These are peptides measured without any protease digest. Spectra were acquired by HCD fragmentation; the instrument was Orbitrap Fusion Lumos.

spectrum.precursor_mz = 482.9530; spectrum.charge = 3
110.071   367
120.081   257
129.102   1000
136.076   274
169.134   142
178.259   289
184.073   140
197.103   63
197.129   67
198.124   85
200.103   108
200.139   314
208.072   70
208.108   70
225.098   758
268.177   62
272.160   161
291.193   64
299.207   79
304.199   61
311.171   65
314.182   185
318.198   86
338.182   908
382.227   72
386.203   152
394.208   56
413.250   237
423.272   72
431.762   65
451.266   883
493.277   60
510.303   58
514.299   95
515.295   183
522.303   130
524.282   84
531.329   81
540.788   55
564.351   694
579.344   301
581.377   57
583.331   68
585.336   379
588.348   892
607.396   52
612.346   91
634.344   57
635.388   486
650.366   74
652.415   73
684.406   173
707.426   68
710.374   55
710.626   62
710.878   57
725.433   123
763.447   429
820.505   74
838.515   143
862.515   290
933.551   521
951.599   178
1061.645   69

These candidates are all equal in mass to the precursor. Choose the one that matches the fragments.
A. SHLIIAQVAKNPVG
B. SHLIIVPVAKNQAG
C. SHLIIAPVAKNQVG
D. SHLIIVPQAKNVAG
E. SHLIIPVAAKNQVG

A

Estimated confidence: 99%
Fragment ions: 272.160 = y3; 386.203 = y4; 514.299 = y5; 585.336 = y6; 684.406 = y7; 225.098 = b2; 338.182 = b3; 451.266 = b4; 564.351 = b5; 635.388 = b6; 318.198 = b6 2+; 763.447 = b7; 382.227 = b7 2+; 862.515 = b8; 431.762 = b8 2+; 933.551 = b9; 1061.645 = b10; 531.329 = b10 2+; 588.348 = b11 2+; 579.344 = b11-H2O 2+; 197.103 = a2; 423.272 = a4; 607.396 = a6; 169.134 = int. PV-CO; 197.129 = int. PV; 200.103 = int. AQ; 200.139 = int. AK; 299.207 = int. VAK; 311.171 = int. NPV; 314.182 = int. AKN; 413.250 = int. VAKN; 110.071 = immonium H